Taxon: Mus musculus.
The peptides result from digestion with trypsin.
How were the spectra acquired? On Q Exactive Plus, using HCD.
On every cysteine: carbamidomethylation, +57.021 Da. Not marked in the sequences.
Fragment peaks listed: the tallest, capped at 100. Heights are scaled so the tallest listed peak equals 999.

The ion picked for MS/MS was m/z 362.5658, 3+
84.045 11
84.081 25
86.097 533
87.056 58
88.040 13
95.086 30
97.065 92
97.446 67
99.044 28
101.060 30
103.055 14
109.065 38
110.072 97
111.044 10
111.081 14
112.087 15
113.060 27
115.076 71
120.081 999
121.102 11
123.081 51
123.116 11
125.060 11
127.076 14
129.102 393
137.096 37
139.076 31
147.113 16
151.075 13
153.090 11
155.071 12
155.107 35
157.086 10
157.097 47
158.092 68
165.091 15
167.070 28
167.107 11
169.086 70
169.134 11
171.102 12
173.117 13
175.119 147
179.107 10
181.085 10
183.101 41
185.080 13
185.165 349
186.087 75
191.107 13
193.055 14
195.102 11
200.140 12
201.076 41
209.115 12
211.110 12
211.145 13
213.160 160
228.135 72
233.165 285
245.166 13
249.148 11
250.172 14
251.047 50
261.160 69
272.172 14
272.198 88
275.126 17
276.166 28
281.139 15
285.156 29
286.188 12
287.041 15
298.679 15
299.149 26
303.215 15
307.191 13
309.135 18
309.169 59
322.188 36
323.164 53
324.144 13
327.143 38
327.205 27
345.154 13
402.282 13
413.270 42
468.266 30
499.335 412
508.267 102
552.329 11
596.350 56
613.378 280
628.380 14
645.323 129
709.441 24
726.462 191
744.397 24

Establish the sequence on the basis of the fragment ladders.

From precursor m/z 362.5658 and charge 3+, the neutral mass comes to 1084.676 Da.

The y-ion series, read from the C-terminus, with a start of 19.018 (water plus a proton):
y1 175.119: +156.101 = R
y2 303.215: +128.096 = K
y3 402.282: +99.067 = V
y4 499.335: +97.053 = P
y5 613.378: +114.043 = N
y6 726.462: +113.084 = L/I
End of the y ladder to MH+: 359.22 = residues not identified by this step

Reading, N- to C-terminus: [gap 359.22]LNPVKR (unresolved stretches are given as masses). Read L as L or I.

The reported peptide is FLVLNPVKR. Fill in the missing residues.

359.22 Da is FLV, whose residues add up to 359.221.
Whole peptide: calculated 1084.676 Da, measured 1084.676.

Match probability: 0.99
Fragment ions: 175.119: y1 | 303.215: y2 | 402.282: y3 | 499.335: y4 | 250.172: y4 2+ | 613.378: y5 | 307.191: y5 2+ | 726.462: y6 | 413.270: y7 2+ | 261.160: b2 | 158.092: y1-NH3 | 286.188: y2-NH3 | 596.350: y5-NH3 | 298.679: y5-NH3 2+ | 709.441: y6-NH3 | 233.165: a2 | 185.165: int. LV-CO | 200.140: int. LN-CO | 213.160: int. LV | 228.135: int. LN | 327.205: int. VLN | 84.081: K-NH3 immonium | 86.097: L/I immonium | 87.056: N immonium | 112.087: R-NH3 immonium | 120.081: F immonium